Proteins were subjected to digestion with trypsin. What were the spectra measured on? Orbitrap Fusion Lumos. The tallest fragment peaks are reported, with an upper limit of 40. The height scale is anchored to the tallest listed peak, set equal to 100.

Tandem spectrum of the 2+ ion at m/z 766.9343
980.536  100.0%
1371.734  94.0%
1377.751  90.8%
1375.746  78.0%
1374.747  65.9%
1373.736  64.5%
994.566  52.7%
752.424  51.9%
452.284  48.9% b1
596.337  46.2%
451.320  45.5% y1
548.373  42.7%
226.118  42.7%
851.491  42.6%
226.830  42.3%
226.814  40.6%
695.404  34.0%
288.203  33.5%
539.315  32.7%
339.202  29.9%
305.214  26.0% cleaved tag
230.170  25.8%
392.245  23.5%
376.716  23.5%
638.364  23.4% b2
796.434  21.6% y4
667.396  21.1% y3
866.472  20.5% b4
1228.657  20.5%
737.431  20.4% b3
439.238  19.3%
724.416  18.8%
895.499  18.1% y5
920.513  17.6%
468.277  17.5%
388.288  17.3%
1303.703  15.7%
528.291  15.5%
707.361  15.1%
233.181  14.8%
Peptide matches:
- [TMTpro]-FWVESEK[TMTpro] | 0.90
Molecular formula: C60[13C]14H111N11[15N]4O19; Monoisotopic mass: 1531.8532 Da; Mass error: +0.6 ppm; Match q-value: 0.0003